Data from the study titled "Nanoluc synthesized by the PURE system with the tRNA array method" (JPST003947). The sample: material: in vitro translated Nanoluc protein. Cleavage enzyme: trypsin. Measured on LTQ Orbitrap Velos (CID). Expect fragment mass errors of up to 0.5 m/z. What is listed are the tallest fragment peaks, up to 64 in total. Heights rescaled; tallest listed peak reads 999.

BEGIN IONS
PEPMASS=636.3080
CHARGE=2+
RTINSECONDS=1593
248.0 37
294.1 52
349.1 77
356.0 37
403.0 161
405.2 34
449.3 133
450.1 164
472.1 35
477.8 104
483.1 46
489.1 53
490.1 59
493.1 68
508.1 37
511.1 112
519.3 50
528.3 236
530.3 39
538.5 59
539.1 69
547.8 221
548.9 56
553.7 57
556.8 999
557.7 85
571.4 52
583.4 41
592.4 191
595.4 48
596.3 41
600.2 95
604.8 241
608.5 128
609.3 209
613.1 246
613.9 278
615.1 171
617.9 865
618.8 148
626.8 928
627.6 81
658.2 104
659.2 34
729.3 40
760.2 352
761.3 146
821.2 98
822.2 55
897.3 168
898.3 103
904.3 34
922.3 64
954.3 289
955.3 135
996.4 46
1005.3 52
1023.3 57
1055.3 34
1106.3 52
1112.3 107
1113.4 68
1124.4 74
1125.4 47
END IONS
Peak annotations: no ion series assigned
Best candidate: unknown
Precursor neutral mass: 1270.601 Da